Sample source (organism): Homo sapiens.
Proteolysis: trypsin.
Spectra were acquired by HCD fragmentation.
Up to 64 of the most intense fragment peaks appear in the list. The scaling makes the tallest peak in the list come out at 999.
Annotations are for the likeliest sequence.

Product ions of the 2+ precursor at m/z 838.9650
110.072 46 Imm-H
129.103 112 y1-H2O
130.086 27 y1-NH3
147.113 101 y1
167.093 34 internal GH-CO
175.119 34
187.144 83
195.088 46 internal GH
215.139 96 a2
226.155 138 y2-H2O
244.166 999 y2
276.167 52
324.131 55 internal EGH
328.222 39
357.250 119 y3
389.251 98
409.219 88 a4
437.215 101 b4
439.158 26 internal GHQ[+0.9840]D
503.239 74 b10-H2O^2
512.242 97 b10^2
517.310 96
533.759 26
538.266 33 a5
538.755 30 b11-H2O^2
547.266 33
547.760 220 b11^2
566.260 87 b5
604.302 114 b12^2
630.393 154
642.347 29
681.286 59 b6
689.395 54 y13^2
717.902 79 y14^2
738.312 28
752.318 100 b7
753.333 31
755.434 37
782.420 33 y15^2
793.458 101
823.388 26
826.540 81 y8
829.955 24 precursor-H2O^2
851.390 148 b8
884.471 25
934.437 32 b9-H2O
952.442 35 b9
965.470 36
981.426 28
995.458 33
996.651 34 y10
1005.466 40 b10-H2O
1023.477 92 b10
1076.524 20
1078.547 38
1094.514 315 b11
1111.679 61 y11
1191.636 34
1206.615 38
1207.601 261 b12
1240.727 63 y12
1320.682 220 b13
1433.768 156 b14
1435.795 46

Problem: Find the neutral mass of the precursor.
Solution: The neutral mass is 1675.915 Da, from (m/z − 1.00728) × 2.

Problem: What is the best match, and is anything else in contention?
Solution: IEGHQ[+0.9840]DAVTAALLIPK
Chance of being right: 0.99
Runners-up: none

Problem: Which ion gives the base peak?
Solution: m/z 244.166 is y2: the last 2 residues (PK), charge 1+.

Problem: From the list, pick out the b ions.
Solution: b4, b5, b6, b7, b8, b9, b10, b11, b12, b13 and b14.

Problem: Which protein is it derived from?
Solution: WD repeat and FYVE domain-containing protein 1 (WDFY1, Q8IWB7), residues 20 to 35.

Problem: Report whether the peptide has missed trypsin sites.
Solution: Count: 0.